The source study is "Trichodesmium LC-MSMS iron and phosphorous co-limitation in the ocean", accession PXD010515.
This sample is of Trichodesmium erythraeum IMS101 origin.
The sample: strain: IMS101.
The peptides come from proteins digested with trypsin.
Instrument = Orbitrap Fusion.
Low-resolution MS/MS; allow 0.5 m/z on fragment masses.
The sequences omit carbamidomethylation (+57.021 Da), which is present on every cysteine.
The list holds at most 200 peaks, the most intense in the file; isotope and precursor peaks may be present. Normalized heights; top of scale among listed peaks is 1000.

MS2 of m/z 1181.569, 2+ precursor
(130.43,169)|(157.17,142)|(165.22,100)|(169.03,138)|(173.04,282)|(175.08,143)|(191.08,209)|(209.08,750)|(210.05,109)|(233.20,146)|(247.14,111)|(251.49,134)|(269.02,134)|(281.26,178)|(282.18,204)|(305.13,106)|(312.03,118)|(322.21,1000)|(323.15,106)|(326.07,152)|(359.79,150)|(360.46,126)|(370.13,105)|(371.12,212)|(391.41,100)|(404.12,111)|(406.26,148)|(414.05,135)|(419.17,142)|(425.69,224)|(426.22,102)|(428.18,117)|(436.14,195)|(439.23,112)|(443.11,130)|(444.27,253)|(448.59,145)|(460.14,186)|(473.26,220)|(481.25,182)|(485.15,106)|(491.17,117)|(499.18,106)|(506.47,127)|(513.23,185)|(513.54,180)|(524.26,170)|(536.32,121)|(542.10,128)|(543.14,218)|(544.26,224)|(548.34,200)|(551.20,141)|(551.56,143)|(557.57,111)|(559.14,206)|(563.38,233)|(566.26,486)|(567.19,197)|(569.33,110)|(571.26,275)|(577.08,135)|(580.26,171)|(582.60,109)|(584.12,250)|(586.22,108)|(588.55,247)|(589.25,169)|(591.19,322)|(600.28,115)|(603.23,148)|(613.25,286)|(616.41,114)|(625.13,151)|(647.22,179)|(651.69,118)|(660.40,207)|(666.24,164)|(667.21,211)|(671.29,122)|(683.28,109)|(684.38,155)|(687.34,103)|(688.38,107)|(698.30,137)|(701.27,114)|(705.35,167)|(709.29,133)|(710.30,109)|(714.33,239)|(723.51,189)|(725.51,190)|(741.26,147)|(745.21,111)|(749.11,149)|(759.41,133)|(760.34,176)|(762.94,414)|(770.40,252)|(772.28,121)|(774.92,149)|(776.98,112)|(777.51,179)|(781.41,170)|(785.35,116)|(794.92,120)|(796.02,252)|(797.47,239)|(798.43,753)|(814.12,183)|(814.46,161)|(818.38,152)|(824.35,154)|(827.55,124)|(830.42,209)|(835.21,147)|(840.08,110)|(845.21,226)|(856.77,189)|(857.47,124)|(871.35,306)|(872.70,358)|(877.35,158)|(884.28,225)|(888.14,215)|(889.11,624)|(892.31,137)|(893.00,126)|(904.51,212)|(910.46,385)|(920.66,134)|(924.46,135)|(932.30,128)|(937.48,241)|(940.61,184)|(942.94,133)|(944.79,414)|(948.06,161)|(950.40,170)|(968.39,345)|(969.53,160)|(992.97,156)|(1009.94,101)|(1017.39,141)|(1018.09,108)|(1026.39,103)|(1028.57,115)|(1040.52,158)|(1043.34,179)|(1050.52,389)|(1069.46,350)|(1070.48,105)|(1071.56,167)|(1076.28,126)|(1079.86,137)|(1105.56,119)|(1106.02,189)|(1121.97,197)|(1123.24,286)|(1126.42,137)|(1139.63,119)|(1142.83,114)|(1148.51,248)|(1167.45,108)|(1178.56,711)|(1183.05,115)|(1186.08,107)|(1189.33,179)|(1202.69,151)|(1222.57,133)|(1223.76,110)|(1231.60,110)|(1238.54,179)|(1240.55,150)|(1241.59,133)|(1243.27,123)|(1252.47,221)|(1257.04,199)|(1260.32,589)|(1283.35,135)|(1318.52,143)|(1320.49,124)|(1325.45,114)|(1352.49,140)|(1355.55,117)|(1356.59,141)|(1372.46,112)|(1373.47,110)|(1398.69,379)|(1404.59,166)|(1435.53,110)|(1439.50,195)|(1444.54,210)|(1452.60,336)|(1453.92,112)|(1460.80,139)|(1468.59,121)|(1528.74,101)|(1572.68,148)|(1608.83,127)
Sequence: AHLFDVNLPDGNTYQESNTVK
Reliability: fairly high, 90%
Close rivals: none in contention
Modified residues: none | Theoretical neutral mass: 2361.1237 Da | Intensity explained: 15% | Cleavages seen: 9 of 20 | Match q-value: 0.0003 | From protein: Nitrilase/cyanide hydratase and apolipoprotein N-acyltransferase (Tery_1632, Q115B6) | Residues: 114-134 | Organism: Trichodesmium erythraeum
Fragment matches: 191.08 is b2-H2O, 209.08 is b2, 322.21 is b3, 548.34 is y5, 566.26 is b5-H2O, 567.19 is b5-H2O+i, 683.28 is b6, 910.46 is b8, 950.40 is y8-H2O, 968.39 is y8, 969.53 is y8+i, 1069.46 is y9, 1070.48 is y9+i, 1222.57 is y11-H2O, 1223.76 is y11-H2O+i, 1240.55 is y11, 1241.59 is y11+i, 1355.55 is y12, 1452.60 is y13